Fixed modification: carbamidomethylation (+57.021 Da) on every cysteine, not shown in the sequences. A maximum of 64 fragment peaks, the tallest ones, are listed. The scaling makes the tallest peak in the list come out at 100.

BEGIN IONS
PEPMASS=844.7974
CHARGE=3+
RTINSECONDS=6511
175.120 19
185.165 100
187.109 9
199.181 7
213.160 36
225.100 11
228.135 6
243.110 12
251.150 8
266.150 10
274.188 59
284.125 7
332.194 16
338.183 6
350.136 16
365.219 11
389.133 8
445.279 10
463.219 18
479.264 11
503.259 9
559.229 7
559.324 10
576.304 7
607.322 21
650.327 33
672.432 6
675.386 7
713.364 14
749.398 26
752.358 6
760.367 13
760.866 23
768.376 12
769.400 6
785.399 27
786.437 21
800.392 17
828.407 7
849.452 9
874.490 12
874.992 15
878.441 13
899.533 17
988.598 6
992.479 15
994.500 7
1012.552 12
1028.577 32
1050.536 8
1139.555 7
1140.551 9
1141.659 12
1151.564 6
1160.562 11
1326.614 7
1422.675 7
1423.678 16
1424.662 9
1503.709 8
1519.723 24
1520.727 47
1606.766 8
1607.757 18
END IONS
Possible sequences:
#1 LLANCNVPPAVNQIEINLNLGQK [90%]
Modifications: only the fixed ones
Precursor mass error: +6.9 ppm
Protein: NADP-dependent oxidoreductase domain-containing protein (A0A8R2AQ67)
Taxon: Bombyx mori
Precursor neutral mass: 2531.370 Da
Fragment assignments: 199.181 = a2, 332.194 = y3, 445.279 = y4, 559.324 = y5, 768.376 = b7-17, 769.400 = y21(3+), 785.399 = b7, 874.490 = y16(2+), 874.992 = y16(2+) iso1, 899.533 = y8, 1028.577 = y9, 1050.536 = b10, 1141.659 = y10

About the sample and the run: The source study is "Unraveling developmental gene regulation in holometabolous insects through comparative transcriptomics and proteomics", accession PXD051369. Origin (species): Bombyx mori. Experimental condition: material: whole animal; time: pupa, day 3 post-pupation; stage: pupa. The peptides result from digestion with trypsin. For these measurements the instrument was Orbitrap Exploris 480 and fragmentation was done by HCD.